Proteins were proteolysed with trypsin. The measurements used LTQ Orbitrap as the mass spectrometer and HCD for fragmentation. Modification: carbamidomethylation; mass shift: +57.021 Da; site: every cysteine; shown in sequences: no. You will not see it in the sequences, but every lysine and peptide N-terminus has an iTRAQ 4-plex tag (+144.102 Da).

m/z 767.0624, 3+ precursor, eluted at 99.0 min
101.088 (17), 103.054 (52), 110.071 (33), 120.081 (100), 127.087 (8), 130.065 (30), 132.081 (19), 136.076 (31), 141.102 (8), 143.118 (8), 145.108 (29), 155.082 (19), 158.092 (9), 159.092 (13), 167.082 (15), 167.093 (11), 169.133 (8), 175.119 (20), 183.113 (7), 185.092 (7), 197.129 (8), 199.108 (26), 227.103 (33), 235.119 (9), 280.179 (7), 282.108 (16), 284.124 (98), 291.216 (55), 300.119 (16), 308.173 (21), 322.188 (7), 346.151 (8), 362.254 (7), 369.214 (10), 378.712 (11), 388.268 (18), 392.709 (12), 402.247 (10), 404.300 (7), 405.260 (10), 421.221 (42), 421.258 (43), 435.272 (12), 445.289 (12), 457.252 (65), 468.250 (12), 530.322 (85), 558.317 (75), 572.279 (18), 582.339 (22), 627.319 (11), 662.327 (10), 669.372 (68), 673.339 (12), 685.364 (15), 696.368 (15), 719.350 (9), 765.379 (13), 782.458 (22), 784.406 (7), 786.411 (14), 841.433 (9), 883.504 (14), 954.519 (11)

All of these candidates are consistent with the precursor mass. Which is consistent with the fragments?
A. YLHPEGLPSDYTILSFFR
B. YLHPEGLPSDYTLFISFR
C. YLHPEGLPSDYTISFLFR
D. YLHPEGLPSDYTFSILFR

YLHPEGLPSDYTISFLFR, option C.

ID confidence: 99%
Annotation:
| m/z | ion |
|---|---|
| 175.119 | y1 |
| 322.188 | y2 |
| 435.272 | y3 |
| 582.339 | y4 |
| 669.372 | y5 |
| 782.458 | y6 |
| 883.504 | y7 |
| 673.339 | y11^2 |
| 308.173 | b1 |
| 421.258 | b2 |
| 558.317 | b3 |
| 784.406 | b5 |
| 392.709 | b5^2 |
| 841.433 | b6 |
| 421.221 | b6^2 |
| 954.519 | b7 |
| 627.319 | b10^2 |
| 158.092 | y1-NH3 |
| 280.179 | a1 |
| 530.322 | a3 |
| 167.082 | int. PS-H2O |
| 185.092 | int. PS |
| 199.108 | int. PE-CO |
| 227.103 | int. PE |
| 235.119 | int. HP |
| 282.108 | int. PSD-H2O |
| 284.124 | int. PEG |
| 300.119 | int. PSD |
| 110.071 | imm H |
| 120.081 | imm F |
| 136.076 | imm Y |
| 145.108 | tag ion |